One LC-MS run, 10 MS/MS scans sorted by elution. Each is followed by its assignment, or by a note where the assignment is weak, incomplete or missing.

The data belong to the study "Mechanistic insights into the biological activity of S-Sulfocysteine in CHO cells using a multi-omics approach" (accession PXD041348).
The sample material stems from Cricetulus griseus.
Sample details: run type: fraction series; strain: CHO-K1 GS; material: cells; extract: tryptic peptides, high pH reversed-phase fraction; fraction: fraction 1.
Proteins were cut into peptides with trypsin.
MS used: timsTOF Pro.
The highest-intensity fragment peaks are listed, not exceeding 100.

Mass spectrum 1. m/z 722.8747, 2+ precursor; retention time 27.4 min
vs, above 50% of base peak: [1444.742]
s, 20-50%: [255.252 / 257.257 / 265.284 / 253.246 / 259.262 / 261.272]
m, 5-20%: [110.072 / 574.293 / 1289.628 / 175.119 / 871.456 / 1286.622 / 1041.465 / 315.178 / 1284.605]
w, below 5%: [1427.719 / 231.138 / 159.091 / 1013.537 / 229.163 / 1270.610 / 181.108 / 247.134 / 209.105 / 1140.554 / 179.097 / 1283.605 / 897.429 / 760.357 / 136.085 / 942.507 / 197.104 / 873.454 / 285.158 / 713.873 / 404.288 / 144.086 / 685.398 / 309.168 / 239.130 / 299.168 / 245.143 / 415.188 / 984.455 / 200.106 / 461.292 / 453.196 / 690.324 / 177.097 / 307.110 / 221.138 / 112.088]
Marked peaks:
| m/z | ion |
|---|---|
| 1444.742 | p |
| 110.072 | immonium H |
| 574.293 | y5 |
| 175.119 | y1 |
| 871.456 | b6 |
| 1041.465 | y10 |
| 1013.537 | b8 |
| 1270.610 | b10 |
| 897.429 | y8 |
| 760.357 | y7 |
| 942.507 | b7 |
| 713.873 | p-H2O++ |
| 404.288 | b1 |
| 685.398 | b4 |
| 415.188 | y3-NH3 |
| 984.455 | y9 |
| 112.088 | immonium R-NH3 |
Shortlist:
* [TMTpro]-VGSHADAAQER, probability 0.99

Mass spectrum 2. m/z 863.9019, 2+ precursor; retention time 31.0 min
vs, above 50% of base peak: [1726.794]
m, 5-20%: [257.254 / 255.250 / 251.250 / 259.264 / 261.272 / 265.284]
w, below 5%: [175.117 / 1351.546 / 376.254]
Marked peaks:
| m/z | ion |
|---|---|
| 1726.794 | p |
| 175.117 | y1 |
| 1351.546 | y13 |
| 376.254 | b1 |
Shortlist:
* [TMTpro]-APESQAGGSSSEC[Carbamidomethyl]R, probability 0.60

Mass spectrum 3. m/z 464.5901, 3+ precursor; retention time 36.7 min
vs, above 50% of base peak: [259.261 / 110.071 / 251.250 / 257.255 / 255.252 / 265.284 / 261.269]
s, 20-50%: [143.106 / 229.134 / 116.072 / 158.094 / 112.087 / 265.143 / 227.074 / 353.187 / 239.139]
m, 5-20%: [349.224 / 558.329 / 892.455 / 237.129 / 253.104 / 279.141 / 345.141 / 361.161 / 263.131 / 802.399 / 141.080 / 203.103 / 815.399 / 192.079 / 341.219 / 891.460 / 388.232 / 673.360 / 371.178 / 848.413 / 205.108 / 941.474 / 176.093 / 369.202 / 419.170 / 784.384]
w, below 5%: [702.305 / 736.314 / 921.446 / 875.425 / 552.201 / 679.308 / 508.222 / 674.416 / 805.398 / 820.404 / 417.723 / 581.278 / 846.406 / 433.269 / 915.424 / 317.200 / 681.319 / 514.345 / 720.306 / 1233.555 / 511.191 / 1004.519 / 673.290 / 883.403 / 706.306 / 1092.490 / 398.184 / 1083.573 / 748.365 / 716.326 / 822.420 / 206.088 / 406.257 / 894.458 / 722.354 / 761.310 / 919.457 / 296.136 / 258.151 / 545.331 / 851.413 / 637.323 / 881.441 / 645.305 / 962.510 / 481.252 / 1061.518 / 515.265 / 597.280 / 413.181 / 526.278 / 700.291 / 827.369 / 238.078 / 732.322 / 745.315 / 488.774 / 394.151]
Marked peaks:
| m/z | ion |
|---|---|
| 229.134 | y2-NH3 |
| 158.094 | y1-NH3 |
| 112.087 | immonium R-NH3 |
| 558.329 | y6 |
| 802.399 | y8 |
| 891.460 | b5 |
| 388.232 | y4 |
| 673.360 | y7 |
| 941.474 | y9-NH3 |
| 784.384 | y8-H2O |
| 417.723 | b4++ |
| 1004.519 | b6 |
| 406.257 | a1 |
Shortlist:
* [TMTpro]-EREDGLAAAR, probability 0.90

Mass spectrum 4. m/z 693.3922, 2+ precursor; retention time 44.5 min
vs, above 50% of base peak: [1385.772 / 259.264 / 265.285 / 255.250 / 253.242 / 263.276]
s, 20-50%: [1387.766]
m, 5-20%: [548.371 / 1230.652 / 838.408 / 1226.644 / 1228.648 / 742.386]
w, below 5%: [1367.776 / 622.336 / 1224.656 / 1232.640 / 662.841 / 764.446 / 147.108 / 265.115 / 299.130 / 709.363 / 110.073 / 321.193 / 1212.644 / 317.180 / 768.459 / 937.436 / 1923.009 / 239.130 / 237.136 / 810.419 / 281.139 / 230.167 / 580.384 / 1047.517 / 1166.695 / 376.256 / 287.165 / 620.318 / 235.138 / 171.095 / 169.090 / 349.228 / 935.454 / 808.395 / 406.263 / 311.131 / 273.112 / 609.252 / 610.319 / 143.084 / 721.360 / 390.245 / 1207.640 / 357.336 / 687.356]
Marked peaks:
| m/z | ion |
|---|---|
| 1385.772 | p |
| 548.371 | y2 |
| 838.408 | b5 |
| 622.336 | b3 |
| 764.446 | y4 |
| 709.363 | b4 |
| 810.419 | a5 |
| 935.454 | b6 |
| 406.263 | b1 |
Shortlist:
* [TMTpro]-TSESEPK[TMTpro], probability 0.90

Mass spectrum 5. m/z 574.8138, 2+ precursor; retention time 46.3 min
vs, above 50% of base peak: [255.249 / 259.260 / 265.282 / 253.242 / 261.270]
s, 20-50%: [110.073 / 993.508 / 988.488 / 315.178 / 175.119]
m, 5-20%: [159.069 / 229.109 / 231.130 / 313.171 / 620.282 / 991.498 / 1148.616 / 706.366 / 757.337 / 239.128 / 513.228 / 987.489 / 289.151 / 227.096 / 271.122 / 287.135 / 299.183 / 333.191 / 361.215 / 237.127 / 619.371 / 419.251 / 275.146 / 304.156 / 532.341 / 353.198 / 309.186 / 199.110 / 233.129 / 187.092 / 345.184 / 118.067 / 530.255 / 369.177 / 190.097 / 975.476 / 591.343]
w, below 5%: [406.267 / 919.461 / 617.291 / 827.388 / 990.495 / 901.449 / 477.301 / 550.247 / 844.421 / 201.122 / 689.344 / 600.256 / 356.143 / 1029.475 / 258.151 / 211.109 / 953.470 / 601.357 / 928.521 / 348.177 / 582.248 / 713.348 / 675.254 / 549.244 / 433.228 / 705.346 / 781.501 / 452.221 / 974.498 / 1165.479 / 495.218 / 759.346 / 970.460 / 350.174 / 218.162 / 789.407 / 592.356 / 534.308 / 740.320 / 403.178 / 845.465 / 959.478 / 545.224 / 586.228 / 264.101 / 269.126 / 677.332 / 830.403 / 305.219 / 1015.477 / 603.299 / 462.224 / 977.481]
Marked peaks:
| m/z | ion |
|---|---|
| 175.119 | y1 |
| 1148.616 | p |
| 513.228 | y4-NH3 |
| 287.135 | y2-NH3 |
| 619.371 | b3 |
| 419.251 | b1 |
| 304.156 | y2 |
| 532.341 | b2 |
| 530.255 | y4 |
| 617.291 | y5 |
| 600.256 | y5-NH3 |
| 601.357 | b3-H2O |
| 713.348 | y6-NH3 |
| 974.498 | b6 |
| 845.465 | b5 |
Shortlist:
* [TMTpro]-NLSPEER, probability 0.90
Likely co-fragmented peptide: [TMTpro]-TANDM[Oxidation]IHAENMR (3+), giving b2 477.301, y4 549.244, b3 591.343, y5 620.282, b4 706.366, y6 757.337

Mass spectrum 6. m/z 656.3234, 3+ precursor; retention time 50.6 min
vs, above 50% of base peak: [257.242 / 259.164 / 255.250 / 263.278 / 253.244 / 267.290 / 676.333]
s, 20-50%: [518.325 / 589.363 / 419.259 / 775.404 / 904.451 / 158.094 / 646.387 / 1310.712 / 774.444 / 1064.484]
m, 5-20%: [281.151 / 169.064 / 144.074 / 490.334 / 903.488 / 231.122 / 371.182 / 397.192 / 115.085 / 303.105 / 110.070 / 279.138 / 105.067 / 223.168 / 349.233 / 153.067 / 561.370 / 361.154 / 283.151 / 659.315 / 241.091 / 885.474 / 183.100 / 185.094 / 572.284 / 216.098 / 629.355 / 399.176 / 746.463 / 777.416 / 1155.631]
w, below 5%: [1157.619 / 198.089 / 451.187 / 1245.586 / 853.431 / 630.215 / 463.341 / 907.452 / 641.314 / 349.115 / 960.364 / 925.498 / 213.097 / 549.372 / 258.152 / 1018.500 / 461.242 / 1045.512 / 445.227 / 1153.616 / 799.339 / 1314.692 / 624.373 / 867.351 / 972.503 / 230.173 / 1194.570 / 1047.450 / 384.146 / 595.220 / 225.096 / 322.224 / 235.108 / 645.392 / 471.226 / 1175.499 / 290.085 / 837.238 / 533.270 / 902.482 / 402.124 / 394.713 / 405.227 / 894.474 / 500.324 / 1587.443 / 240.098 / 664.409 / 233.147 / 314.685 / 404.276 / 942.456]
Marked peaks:
| m/z | ion |
|---|---|
| 676.333 | y6 |
| 518.325 | b2 |
| 589.363 | b3 |
| 419.259 | b1 |
| 775.404 | y7 |
| 904.451 | y8 |
| 158.094 | y1-NH3 |
| 646.387 | b4 |
| 774.444 | b5 |
| 1064.484 | y9 |
| 490.334 | a2 |
| 903.488 | b6 |
| 561.370 | a3 |
| 659.315 | y6-NH3 |
| 885.474 | b6-H2O |
| 572.284 | y5-NH3 |
| 629.355 | b4-NH3 |
| 258.152 | y2-H2O |
| 461.242 | y4 |
| 1045.512 | b7-H2O |
| 1047.450 | y9-NH3 |
| 1175.499 | y10-H2O |
| 500.324 | b2-H2O |
Shortlist:
* [TMTpro]-NVAGQEC[Carbamidomethyl]EVSQGQTR, probability 0.99

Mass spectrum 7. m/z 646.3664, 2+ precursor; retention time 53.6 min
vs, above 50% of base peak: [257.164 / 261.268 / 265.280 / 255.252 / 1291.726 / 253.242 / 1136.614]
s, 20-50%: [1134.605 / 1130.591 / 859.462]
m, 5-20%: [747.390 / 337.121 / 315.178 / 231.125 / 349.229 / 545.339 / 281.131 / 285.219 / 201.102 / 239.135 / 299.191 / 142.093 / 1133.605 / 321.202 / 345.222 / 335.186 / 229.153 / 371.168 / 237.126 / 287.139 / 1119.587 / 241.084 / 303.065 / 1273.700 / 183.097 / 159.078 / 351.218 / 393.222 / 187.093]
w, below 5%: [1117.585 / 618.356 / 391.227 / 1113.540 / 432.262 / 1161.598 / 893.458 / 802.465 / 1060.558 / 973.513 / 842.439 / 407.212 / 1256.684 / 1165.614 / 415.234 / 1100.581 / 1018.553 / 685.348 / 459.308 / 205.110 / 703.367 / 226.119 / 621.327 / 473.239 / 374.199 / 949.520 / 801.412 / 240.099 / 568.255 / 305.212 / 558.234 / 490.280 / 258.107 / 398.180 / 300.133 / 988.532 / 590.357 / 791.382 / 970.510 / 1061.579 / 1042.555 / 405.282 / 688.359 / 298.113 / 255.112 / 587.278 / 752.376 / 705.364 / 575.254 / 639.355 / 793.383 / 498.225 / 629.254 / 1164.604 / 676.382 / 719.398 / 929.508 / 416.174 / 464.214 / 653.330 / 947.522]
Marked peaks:
| m/z | ion |
|---|---|
| 257.164 | y2-NH3 |
| 1291.726 | p |
| 859.462 | y8 |
| 747.390 | b4 |
| 545.339 | y5 |
| 345.222 | y3 |
| 618.356 | b3 |
| 432.262 | y4 |
| 842.439 | y8-NH3 |
| 415.234 | y4-NH3 |
| 1100.581 | b8-NH3 |
| 1018.553 | b7 |
| 305.212 | cleaved tag |
| 590.357 | a3 |
| 405.282 | a1 |
| 719.398 | a4 |
| 929.508 | b6-H2O |
| 947.522 | b6 |
Shortlist:
* [TMTpro]-QGQELSAVR, probability 0.99

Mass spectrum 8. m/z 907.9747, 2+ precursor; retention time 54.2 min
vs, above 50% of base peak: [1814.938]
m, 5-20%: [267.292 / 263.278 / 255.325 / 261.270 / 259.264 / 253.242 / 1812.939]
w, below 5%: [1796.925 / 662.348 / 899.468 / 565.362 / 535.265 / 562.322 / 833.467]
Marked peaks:
| m/z | ion |
|---|---|
| 1814.938 | p |
| 899.468 | p-NH3++ |
| 565.362 | y2 |
| 535.265 | b2 |
| 833.467 | y5-NH3 |
Shortlist:
* [TMTpro]-DDQASSGAVDNK[TMTpro], probability 0.60

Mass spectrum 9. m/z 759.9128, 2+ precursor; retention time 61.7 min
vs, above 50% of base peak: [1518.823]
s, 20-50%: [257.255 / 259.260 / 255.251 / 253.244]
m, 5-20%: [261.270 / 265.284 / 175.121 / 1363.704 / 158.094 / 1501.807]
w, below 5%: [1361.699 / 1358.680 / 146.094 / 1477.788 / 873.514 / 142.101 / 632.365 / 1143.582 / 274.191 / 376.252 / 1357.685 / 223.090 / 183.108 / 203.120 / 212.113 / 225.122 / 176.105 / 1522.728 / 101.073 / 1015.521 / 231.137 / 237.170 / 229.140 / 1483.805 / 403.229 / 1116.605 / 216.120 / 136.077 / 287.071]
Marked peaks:
| m/z | ion |
|---|---|
| 1518.823 | p |
| 175.121 | y1 |
| 158.094 | y1-NH3 |
| 873.514 | b5 |
| 632.365 | b3 |
| 1143.582 | y9 |
| 274.191 | y2 |
| 376.252 | b1 |
| 1015.521 | y8 |
| 403.229 | y3 |
| 1116.605 | b7 |
Shortlist:
* [TMTpro]-AQQQLQDEVR, probability 0.90

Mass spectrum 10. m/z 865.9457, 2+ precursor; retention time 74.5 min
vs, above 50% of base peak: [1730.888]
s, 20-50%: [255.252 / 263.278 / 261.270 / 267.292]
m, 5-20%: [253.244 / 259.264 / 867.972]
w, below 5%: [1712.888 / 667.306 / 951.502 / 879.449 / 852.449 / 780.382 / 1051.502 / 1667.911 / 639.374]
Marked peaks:
| m/z | ion |
|---|---|
| 1730.888 | p |
| 667.306 | b3 |
| 951.502 | y6 |
| 879.449 | b5 |
| 852.449 | y5 |
| 780.382 | b4 |
| 1051.502 | b7 |
Shortlist:
* [TMTpro]-SC[Carbamidomethyl]DLVGDNDK[TMTpro], probability 0.90